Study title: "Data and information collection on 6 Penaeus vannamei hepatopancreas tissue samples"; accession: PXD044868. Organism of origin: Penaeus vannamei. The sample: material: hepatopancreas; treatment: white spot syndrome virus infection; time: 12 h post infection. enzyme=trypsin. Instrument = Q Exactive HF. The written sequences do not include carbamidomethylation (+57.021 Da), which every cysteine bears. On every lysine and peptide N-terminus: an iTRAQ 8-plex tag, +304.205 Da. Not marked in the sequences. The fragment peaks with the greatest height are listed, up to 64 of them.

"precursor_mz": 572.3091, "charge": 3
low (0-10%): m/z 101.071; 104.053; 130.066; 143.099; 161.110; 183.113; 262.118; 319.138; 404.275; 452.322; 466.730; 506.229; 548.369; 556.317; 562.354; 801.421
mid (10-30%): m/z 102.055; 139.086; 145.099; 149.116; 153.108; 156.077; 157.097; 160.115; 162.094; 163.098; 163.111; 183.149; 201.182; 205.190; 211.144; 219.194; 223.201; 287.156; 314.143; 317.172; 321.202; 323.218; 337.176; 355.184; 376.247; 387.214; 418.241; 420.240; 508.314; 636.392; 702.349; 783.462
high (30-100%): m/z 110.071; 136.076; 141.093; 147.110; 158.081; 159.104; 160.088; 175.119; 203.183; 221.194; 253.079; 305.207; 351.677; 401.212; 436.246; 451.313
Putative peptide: MHEVMFGQK
Confidence: 99%
Modifications: only the fixed ones | Chemical formula: C62[13C]14H123N19[15N]2O19S2 | Calculated mass: 1713.9156 Da | Precursor mass error: -5.9 ppm | Matched intensity: 35% | Bond coverage: 7 of 8 | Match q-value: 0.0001 | Order not shown by the fragments: G7-Q8
Ions assigned: imm. Q 101.071, imm. E 102.055, imm. M 104.053, imm. H 110.071, b2(2+) 287.156, tag ion 305.207, b3(2+) 351.677, b4(2+) 401.212, b1 436.246, y1 451.313, b5(2+) 466.730, y3 636.392, b3 702.349, y4 783.462, b4 801.421